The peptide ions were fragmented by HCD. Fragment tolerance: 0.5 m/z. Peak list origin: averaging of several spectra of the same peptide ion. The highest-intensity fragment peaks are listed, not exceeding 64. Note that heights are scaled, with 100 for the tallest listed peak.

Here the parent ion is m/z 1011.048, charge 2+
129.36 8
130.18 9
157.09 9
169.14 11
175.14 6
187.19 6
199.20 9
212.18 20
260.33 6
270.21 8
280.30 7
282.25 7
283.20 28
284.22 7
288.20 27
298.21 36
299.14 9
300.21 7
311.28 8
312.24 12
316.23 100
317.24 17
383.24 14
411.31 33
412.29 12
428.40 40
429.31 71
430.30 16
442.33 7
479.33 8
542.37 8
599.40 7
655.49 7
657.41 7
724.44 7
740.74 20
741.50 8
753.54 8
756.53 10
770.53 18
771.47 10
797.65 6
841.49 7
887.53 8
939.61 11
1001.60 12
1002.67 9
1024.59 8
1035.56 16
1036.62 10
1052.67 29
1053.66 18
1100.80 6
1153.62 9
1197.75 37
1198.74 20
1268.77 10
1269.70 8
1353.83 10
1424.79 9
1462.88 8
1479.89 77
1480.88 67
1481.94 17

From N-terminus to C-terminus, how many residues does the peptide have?
18 residues in total.

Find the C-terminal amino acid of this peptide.
K (lysine).

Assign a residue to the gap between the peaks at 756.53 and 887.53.
The step is 131.00; methionine (M) has residue mass 131.04 and matches it.

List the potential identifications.
EWLIPNAPVNMTNIPALK
Conf.: secure, 99%

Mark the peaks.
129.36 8 n/a
130.18 9 y1-NH3
157.09 9 n/a
169.14 11 n/a
175.14 6 n/a
187.19 6 n/a
199.20 9 n/a
212.18 20 n/a
260.33 6 y2
270.21 8 n/a
280.30 7 n/a
282.25 7 n/a
283.20 28 n/a
284.22 7 n/a
288.20 27 a2
298.21 36 b2-H2O
299.14 9 n/a
300.21 7 n/a
311.28 8 n/a
312.24 12 n/a
316.23 100 b2
317.24 17 n/a
383.24 14 n/a
411.31 33 b3-H2O
412.29 12 b3-H2O+i
428.40 40 y4
429.31 71 b3
430.30 16 b3+i
442.33 7 n/a
479.33 8 n/a
542.37 8 b4
599.40 7 y11^2
655.49 7 y6
657.41 7 n/a
724.44 7 n/a
740.74 20 y14^2
741.50 8 n/a
753.54 8 b6
756.53 10 y7
770.53 18 n/a
771.47 10 n/a
797.65 6 n/a
841.49 7 n/a
887.53 8 y8
939.61 11 n/a
1001.60 12 y9
1002.67 9 n/a
1024.59 8 n/a
1035.56 16 n/a
1036.62 10 n/a
1052.67 29 n/a
1053.66 18 n/a
1100.80 6 y10
1153.62 9 n/a
1197.75 37 y11
1198.74 20 y11+i
1268.77 10 y12
1269.70 8 y12+i
1353.83 10 n/a
1424.79 9 n/a
1462.88 8 n/a
1479.89 77 y14
1480.88 67 n/a
1481.94 17 n/a

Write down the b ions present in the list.
b2, b3, b4 and b6.

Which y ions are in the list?
y2, y4, y6, y7, y8, y9, y10, y11, y12 and y14.